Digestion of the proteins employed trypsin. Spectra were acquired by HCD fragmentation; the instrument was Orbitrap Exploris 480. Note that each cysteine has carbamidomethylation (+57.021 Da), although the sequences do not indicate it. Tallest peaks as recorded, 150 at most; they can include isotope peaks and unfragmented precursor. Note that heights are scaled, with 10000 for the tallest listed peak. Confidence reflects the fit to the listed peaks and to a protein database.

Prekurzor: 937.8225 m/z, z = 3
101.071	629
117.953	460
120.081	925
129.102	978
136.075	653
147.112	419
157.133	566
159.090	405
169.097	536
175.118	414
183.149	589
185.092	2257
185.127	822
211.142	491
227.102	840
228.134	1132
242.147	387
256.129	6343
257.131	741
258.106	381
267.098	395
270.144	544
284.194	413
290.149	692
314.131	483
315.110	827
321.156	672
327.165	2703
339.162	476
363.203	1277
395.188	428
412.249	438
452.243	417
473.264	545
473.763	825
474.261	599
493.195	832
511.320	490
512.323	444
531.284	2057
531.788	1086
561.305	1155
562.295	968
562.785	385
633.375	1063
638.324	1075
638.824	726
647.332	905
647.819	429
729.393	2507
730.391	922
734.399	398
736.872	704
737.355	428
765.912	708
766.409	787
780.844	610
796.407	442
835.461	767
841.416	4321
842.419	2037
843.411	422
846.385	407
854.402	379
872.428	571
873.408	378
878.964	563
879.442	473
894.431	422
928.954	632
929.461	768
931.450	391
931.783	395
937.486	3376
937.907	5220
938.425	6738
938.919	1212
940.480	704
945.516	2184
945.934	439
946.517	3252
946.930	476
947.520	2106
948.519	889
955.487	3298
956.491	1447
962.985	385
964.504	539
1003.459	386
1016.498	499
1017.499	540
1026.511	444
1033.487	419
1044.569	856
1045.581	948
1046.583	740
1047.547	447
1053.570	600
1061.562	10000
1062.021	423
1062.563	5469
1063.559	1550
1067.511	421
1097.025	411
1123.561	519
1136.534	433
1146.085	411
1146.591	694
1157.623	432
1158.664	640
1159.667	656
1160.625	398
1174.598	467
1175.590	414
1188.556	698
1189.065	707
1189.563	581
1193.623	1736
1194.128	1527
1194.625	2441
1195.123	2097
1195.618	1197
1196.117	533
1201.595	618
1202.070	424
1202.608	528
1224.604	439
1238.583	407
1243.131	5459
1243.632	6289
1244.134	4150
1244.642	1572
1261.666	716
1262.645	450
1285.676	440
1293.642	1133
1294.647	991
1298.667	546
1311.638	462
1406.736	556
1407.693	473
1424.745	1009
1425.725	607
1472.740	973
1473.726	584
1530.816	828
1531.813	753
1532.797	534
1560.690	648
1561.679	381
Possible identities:
  [+42.0106]-AAAAPPPAPTPAPEPATSLPETTPLFTR 0.90
Modifications: acetylation on the N-terminus
Formula: C128H199N31O40
Calculated monoisotopic mass: 2810.4491 Da
Precursor error: -1.2 ppm
Bond coverage: 13 of 27
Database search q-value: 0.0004
Precursor neutral mass: 2810.446 Da
Order not shown by the fragments: A1-A2, P7-A12, P13-E14, P15-T17, S18-L19, P24-T27
Ions assigned: 120.081: imm(F); 169.097: internal-AP; 175.118: y1; 183.149: internal-LP-CO; 185.092: b2; 211.142: internal-LP; 227.102: internal-PE; 228.134: a3; 256.129: b3; 257.131: b3 M+1; 270.144: internal-APT; 327.165: b4; 363.203: internal-APPP; 531.284: y9++; 531.788: y9++ M+1; 561.305: internal-PPPAPT; 633.375: y5; 765.912: y14++; 766.409: y14++ M+1; 835.461: y7; 878.964: y16++; 964.504: y8; 1061.562: y9; 1062.563: y9 M+1; 1063.559: y9 M+2; 1146.085: y22++; 1146.591: y22++ M+1; 1157.623: y10-NH3; 1194.625: y23++; 1195.123: y23++ M+1; 1195.618: y23++ M+2; 1196.117: y23++ M+3; 1261.666: y11; 1530.816: y14; 1531.813: y14 M+1